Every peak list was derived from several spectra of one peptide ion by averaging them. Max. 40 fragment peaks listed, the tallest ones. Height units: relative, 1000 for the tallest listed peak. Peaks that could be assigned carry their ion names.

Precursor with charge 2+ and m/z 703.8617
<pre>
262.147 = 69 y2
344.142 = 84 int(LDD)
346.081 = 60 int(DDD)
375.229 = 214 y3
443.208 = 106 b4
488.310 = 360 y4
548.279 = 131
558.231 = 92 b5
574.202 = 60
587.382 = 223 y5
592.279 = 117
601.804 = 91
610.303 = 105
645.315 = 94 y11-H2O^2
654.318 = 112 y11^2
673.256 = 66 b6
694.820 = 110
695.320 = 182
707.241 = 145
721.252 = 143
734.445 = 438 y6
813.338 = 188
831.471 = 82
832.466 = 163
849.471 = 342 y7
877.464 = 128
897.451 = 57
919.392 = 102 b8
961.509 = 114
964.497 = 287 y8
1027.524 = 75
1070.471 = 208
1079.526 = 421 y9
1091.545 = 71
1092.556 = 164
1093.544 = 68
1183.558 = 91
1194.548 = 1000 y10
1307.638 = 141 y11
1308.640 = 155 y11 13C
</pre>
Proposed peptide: VLDDDDFVLISR (confidence 99%)
Theoretical neutral mass: 1405.7089 Da; Intensity explained: 64%; Bonds covered: 10 of 11; Source protein: 4-hydroxy-tetrahydrodipicolinate synthase, chloroplastic (P26259); Position in protein: 368-379; Species: Zea mays; Order not shown by the fragments: S11-R12

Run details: The sample under study is from Zea mays. Fragmentation mode: CID.